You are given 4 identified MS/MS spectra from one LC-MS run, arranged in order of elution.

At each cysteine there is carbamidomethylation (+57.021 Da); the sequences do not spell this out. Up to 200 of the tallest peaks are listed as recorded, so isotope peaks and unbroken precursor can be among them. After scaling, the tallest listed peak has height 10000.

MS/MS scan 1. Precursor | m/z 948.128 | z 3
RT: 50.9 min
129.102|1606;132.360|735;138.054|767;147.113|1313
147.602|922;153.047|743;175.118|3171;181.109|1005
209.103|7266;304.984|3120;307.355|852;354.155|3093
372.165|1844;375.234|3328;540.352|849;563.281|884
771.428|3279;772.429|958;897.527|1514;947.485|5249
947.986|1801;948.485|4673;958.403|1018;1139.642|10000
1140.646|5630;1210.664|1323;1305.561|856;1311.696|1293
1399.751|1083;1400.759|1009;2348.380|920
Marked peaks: 175.118 is y1 +R; 375.234 is y3 +SI; 771.428 is y7; 1139.642 is y11; 1210.664 is y12 +A; 1311.696 is y13 +T; 209.103 is b2 +HA; 372.165 is b3 +Y; 958.403 is b8; 1305.561 is b11 +PYS; 354.155 is b3-H2O; 181.109 is a2; 772.429 is y7 iso1; 1140.646 is y11 iso1
Leading candidate: HAYHTYGQPYSHSTAPSALPALDSIR as its M+2 isotope
ID confidence: highly likely
Elemental formula: C127H186N36O39
Calculated monoisotopic mass: 2839.3678 Da
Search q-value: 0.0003
Protein's organism: Mus musculus
Neutral mass: 2841.362 Da (M+2 peak)
Order taken from the database: H1-A2, H4-Q8, P9-S11, H12-S13, P16-L19, P20-D23, S24-I25

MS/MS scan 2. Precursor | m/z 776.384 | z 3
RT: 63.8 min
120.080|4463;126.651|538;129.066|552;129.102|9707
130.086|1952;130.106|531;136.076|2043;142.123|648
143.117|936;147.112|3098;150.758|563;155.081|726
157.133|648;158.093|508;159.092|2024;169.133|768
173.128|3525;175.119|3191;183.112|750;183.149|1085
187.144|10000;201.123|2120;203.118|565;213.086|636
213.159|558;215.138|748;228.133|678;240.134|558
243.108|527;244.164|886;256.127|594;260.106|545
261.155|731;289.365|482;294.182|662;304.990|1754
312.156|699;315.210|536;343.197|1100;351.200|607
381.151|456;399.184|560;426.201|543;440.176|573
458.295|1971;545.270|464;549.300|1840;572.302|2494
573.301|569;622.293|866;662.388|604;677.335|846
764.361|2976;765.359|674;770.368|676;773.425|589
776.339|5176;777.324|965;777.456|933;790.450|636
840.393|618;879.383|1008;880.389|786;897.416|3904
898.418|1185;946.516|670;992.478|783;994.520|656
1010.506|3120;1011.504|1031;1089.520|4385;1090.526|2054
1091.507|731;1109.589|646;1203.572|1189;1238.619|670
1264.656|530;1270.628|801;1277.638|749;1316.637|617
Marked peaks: 175.119 is y1 +R; 677.335 is y5; 764.361 is y6 +S; 879.383 is y7 +D; 992.478 is y8 +L; 1089.520 is y9 +P; 545.270 is y9^2; 1203.572 is y10 +N; 1316.637 is y11 +L; 381.151 is b3 +HQD; 622.293 is b5 +LQ; 840.393 is b7 +FA; 897.416 is b8 +G; 1010.506 is b9 +I; 158.093 is y1-NH3; 770.368 is precursor-NH3^3; 120.080 is Imm-F; 765.359 is y6 iso1; 880.389 is y7 iso1; 898.418 is b8 iso1; 1011.504 is b9 iso1; 1090.526 is y9 iso1
Leading candidate: HQDLQFAGILNPLDSPHHMR as its M+1 isotope
ID confidence: almost certain
Elemental formula: C102H156N32O29S
Calculated monoisotopic mass: 2325.1437 Da
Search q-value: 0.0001
Protein's organism: Mus musculus
Neutral mass: 2326.130 Da (M+1 peak)
Order taken from the database: H1-D3, L4-Q5, F6-A7, P16-M19

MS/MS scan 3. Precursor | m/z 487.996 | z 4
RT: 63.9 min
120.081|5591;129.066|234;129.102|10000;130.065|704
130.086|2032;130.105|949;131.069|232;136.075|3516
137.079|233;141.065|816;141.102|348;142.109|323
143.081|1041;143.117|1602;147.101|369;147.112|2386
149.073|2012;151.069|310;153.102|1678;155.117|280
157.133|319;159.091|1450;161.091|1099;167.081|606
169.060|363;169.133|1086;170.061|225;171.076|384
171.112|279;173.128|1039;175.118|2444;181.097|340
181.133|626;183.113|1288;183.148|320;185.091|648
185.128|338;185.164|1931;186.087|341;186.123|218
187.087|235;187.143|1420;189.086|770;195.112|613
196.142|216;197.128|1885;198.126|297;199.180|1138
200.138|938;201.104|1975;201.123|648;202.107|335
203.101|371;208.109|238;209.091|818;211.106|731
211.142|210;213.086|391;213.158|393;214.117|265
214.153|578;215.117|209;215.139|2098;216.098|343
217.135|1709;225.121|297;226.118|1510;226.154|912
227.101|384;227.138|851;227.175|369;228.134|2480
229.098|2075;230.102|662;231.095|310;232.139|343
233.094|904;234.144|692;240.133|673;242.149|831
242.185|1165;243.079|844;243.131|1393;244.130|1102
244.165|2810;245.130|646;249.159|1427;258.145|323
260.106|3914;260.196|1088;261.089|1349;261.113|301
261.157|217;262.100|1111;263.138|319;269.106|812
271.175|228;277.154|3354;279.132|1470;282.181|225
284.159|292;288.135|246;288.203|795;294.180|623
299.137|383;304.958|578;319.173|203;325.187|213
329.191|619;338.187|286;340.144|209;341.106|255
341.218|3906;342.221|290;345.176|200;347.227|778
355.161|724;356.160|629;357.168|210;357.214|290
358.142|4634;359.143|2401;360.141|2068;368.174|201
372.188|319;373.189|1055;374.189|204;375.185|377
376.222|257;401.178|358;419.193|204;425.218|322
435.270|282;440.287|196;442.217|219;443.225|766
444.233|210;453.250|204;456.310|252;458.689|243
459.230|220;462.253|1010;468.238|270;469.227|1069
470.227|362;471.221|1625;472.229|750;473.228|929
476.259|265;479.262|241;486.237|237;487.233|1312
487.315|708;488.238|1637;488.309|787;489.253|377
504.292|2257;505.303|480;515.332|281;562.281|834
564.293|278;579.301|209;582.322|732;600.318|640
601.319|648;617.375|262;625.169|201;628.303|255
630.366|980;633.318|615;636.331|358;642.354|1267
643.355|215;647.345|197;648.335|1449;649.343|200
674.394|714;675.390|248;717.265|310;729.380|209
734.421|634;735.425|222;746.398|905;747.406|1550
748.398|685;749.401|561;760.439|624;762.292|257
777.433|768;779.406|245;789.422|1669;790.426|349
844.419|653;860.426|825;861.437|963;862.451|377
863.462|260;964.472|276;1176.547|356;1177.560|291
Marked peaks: 147.112 is y1 +K; 294.180 is y2 +F; 425.218 is y3 +M; 562.281 is y4 +H; 633.318 is y5 +A; 746.398 is y6 +L; 964.472 is y8 +SM; 1176.547 is y10 +PD; 189.086 is b2 +ST; 129.102 is y1-H2O; 130.086 is y1-NH3; 277.154 is y2-NH3; 171.076 is b2-H2O; 284.159 is b3-H2O; 161.091 is a2; 120.081 is Imm-F; 130.105 is y1-H2O iso1; 747.406 is y6 iso1; 1177.560 is y10 iso1
Leading candidate: STLVNKEPDSMLAHMFK as its M+1 isotope
ID confidence: highly likely
Elemental formula: C85H138N22O26S2
Calculated monoisotopic mass: 1946.9594 Da
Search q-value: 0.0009
Protein's organism: Mus musculus
Neutral mass: 1947.955 Da (M+1 peak)
Order taken from the database: S1-T2, L3-E7, P8-D9, S10-M11

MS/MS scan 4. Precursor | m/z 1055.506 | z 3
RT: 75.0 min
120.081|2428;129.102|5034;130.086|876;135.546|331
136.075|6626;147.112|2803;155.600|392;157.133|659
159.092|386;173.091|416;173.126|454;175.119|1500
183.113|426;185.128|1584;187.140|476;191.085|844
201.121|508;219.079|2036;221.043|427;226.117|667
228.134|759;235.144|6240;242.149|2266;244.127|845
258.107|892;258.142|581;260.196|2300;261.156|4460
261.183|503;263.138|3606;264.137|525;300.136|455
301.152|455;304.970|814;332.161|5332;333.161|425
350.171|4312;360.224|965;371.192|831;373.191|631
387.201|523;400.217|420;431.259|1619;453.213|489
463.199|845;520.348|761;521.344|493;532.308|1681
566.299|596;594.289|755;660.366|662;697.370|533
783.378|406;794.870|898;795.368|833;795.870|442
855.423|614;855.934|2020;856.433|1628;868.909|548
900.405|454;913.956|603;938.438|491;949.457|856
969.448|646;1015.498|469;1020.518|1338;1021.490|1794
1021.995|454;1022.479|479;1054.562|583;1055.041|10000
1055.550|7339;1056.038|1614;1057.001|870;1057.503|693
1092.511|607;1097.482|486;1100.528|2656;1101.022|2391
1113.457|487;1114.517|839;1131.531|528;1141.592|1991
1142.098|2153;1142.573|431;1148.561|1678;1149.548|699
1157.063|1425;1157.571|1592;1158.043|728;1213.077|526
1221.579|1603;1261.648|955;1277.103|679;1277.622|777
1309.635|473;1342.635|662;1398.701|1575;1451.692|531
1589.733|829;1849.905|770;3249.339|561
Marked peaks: 147.112 is y1 +K; 261.156 is y2 +N; 360.224 is y3 +V; 431.259 is y4 +A; 532.308 is y5 +T; 660.366 is y6 +Q; 1020.518 is y9 +CSL; 1148.561 is y10 +Q; 1261.648 is y11 +L; 1398.701 is y12 +H; 913.956 is y16^2; 1021.490 is y18^2 +SQ; 1100.528 is y20^2 +SA; 1157.063 is y21^2 +L; 1221.579 is y22^2 +E; 263.138 is b2 +YV; 350.171 is b3 +S; 594.289 is b5 +ML; 1451.692 is b13; 129.102 is y1-H2O; 130.086 is y1-NH3; 244.127 is y2-NH3; 258.142 is y5-NH3^2; 1131.531 is y10-NH3; 969.448 is y17-NH3^2; 1213.077 is y22-NH3^2; 1277.103 is y23-NH3^2; 332.161 is b3-H2O; 463.199 is b4-H2O; 235.144 is a2; 566.299 is a5; 173.091 is int TA; 173.126 is int LS-CO; 183.113 is int LS-H2O; 191.085 is int SM-CO; 201.121 is int LS; 219.079 is int SM; 242.149 is int LQ; 258.107 is int QE; 301.152 is int QTA; 371.192 is int LQE; 373.191 is int MLQ; 400.217 is int QTAV; 136.075 is Imm-Y; 333.161 is b3-H2O iso1; 1021.995 is y18^2 iso1; 1101.022 is y20^2 iso1; 1157.571 is y21^2 iso1
Leading candidate: YVSMLQELSASQNENAHLQCSLQTAVNK as its M+1 isotope
ID confidence: almost certain
Elemental formula: C132H215N39O47S2
Calculated monoisotopic mass: 3162.5074 Da
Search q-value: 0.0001
Protein's organism: Mus musculus
Neutral mass: 3163.496 Da (M+1 peak)
Order taken from the database: Y1-V2, M4-L5, S9-A10, S11-Q12, E14-A16, C20-L22

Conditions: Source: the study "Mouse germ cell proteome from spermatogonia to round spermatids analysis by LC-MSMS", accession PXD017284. Sample species: Mus musculus. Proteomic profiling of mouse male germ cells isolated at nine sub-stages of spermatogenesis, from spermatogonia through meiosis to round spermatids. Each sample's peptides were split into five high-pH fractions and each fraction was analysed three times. Sample conditions: material: male germ cells; fraction: fraction 4. Enzyme: trypsin. Data were collected with HCD fragmentation on Q Exactive HF.